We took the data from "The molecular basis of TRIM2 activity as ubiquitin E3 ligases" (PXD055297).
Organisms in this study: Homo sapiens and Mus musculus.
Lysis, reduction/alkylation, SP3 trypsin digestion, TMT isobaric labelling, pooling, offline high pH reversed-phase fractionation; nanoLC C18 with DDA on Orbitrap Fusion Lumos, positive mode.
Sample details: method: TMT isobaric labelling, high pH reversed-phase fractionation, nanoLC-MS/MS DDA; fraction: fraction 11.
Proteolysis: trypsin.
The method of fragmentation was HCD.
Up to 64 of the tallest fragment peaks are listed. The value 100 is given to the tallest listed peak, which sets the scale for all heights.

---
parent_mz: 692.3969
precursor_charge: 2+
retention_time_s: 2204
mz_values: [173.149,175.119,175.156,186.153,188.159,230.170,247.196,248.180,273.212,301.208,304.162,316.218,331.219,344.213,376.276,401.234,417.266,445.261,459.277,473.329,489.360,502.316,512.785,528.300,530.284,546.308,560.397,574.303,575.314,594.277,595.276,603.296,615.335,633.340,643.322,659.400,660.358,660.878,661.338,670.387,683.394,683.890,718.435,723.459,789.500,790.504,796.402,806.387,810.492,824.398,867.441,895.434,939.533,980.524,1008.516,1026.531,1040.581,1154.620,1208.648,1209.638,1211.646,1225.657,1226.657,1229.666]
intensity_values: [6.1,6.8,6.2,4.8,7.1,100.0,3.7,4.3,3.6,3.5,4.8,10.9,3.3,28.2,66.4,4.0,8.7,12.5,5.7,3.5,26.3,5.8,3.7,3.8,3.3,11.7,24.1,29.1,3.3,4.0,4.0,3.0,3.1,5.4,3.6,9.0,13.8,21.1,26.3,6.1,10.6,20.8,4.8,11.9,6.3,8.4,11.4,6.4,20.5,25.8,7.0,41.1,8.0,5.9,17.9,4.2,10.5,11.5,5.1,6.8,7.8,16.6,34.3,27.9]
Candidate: [+229.1629]-NTESYAIK[+229.1629] (prob. 99%)
Mass error: -1.4 ppm
Bond coverage: 7 of 7
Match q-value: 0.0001
Species: Mus musculus
Order taken from the database: none
Interpreted peaks: 230.170 -> cleaved tag; 316.218 -> a1; 344.213 -> b1; 376.276 -> y1; 417.266 -> a2; 445.261 -> b2; 489.360 -> y2; 546.308 -> a3; 560.397 -> y3; 574.303 -> b3; 633.340 -> a4; 643.322 -> b4-H2O; 661.338 -> b4; 683.394 -> p-H2O²⁺; 683.890 -> p-NH3²⁺; 723.459 -> y4; 796.402 -> a5; 806.387 -> b5-H2O; 810.492 -> y5; 824.398 -> b5; 867.441 -> a6; 895.434 -> b6; 939.533 -> y6; 980.524 -> a7; 1008.516 -> b7; 1040.581 -> y7